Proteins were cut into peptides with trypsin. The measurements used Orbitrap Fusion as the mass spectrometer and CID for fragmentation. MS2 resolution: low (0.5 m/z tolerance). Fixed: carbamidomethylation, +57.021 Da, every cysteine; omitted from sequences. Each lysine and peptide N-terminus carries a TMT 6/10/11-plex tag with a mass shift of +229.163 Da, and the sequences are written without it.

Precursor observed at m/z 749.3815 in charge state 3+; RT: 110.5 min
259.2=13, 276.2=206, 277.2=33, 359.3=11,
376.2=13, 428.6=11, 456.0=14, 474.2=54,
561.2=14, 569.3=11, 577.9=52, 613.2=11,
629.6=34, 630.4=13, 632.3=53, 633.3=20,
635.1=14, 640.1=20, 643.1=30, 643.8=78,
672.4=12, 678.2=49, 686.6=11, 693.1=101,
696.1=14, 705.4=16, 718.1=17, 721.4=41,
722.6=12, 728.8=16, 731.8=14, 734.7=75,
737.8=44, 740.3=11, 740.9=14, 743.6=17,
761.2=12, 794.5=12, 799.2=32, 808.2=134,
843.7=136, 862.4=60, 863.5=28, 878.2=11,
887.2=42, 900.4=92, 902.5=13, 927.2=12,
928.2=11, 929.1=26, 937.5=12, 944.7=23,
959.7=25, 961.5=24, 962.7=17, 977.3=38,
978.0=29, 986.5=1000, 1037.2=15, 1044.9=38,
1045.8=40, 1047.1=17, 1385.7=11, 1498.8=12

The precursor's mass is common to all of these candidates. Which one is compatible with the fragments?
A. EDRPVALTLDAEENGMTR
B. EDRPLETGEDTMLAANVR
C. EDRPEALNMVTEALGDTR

Option: C; peptide: EDRPEALNMVTEALGDTR. A count of matched b and y ions gives 9 for A, 7 for B and 23 for C.

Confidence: firm
Ion assignments:
- b16++, 986.5
- y2, 276.2
- b13++, 843.7
- b12++, 808.2
- b10++, 693.1
- b14++, 900.4
- b9++, 643.8
- y8, 862.4
- b2, 474.2
- y6, 632.3
- b8++, 577.9
- y16++, 887.2
- y8 13C, 863.5
- y9, 961.5
- y17++, 944.7
- y6 13C, 633.3